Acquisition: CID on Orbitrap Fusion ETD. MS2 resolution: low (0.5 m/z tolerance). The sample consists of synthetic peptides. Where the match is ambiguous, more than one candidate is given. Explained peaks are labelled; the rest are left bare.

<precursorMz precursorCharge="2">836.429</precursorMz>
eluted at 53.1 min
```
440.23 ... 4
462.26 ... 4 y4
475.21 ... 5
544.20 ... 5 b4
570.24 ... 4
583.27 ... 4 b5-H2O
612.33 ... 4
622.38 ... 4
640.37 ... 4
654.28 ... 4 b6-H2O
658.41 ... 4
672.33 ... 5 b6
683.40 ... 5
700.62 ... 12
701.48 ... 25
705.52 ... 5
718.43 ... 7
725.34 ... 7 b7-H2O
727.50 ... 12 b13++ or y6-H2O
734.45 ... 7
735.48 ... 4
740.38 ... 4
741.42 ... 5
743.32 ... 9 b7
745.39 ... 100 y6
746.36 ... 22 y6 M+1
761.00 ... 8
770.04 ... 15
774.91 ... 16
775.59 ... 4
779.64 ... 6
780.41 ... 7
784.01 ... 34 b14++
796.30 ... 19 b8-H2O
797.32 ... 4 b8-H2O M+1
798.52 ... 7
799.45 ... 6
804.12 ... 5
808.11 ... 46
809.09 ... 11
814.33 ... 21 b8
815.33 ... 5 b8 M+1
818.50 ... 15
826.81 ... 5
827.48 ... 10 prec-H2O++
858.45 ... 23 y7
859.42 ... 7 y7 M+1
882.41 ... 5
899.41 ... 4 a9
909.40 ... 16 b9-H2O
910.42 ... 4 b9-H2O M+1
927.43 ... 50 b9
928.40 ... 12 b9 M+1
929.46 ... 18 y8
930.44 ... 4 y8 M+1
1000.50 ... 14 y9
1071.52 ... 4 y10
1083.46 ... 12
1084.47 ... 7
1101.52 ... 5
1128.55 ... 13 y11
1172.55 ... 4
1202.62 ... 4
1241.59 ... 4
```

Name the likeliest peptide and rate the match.
EDLWGAAALPWRSLS - 99%

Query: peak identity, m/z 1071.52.
m/z: 1071.52 | Ion: y10 | Description: the last 10 residues (AAALPWRSLS), charge 1+

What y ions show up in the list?
y4, y6, y7, y8, y9, y10 and y11.

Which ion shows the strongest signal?
Identity of m/z 745.39: y6 - the last 6 residues (PWRSLS), charge 1+.

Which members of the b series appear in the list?
b4, b6, b7, b8, b9 and b14.